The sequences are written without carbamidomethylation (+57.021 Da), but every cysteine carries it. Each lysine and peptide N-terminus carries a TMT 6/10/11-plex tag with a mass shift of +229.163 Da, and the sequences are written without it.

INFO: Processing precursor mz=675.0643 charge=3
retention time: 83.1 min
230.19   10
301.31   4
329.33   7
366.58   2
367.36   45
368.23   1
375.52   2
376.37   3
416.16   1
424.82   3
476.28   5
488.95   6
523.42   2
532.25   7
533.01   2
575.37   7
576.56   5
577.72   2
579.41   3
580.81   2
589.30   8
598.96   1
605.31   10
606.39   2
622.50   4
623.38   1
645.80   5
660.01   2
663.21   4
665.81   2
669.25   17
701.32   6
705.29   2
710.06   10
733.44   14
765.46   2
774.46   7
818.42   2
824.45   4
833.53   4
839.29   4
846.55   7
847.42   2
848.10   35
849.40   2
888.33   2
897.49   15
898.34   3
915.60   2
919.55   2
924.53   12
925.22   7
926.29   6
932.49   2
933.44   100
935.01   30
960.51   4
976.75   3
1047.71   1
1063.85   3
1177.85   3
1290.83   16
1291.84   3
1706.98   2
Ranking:
1. VFEQLNSGADKK: 0.99
Mods: only the fixed ones
Formula: C82[13C]12H154N19[15N]3O26
Monoisotopic mass: 2022.1718 Da
Error: -0.4 ppm
Backbone bonds with an ion: 8 of 11
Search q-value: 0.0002
Protein: LIMR family protein (PAPYR_206, A0ABQ8UXY3)
Location: 261-272
Precursor neutral mass: 2022.171 Da
Residues the ladder does not order: Q4-L5, G8-A9, D10-K11
Assignments:
230.19   10 (unassigned)
301.31   4 (a1)
329.33   7 (b1)
366.58   2 (unassigned)
367.36   45 (y2++ or b4++)
368.23   1 (unassigned)
375.52   2 (unassigned)
376.37   3 (y1)
416.16   1 (unassigned)
424.82   3 (y3++)
476.28   5 (b2)
488.95   6 (y5++)
523.42   2 (unassigned)
532.25   7 (y6++)
533.01   2 (unassigned)
575.37   7 (unassigned)
576.56   5 (unassigned)
577.72   2 (unassigned)
579.41   3 (b9-H2O++)
580.81   2 (unassigned)
589.30   8 (y7++)
598.96   1 (unassigned)
605.31   10 (b3)
606.39   2 (b3 M+1)
622.50   4 (unassigned)
623.38   1 (unassigned)
645.80   5 (unassigned)
660.01   2 (unassigned)
663.21   4 (unassigned)
665.81   2 (unassigned)
669.25   17 (parent-H2O+++)
701.32   6 (unassigned)
705.29   2 (unassigned)
710.06   10 (y9++)
733.44   14 (b4 or y2)
765.46   2 (unassigned)
774.46   7 (y10++)
818.42   2 (unassigned)
824.45   4 (b11++)
833.53   4 (unassigned)
839.29   4 (unassigned)
846.55   7 (b5)
847.42   2 (b5 M+1)
848.10   35 (y11++)
849.40   2 (unassigned)
888.33   2 (unassigned)
897.49   15 (unassigned)
898.34   3 (unassigned)
915.60   2 (unassigned)
919.55   2 (unassigned)
924.53   12 (unassigned)
925.22   7 (unassigned)
926.29   6 (unassigned)
932.49   2 (unassigned)
933.44   100 (unassigned)
935.01   30 (unassigned)
960.51   4 (b6)
976.75   3 (y5)
1047.71   1 (unassigned)
1063.85   3 (y6)
1177.85   3 (y7)
1290.83   16 (y8 or b10)
1291.84   3 (unassigned)
1706.98   2 (unassigned)

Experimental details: The origin of the sample is Paratrimastix pyriformis. Conditions of this sample: material: cells; tmt channels: differential centrifugation subcellular fractions (LOPIT). Digested with trypsin. Fragment spectra were generated by CID and measured on Orbitrap Fusion. MS2 resolution: low (0.5 m/z tolerance).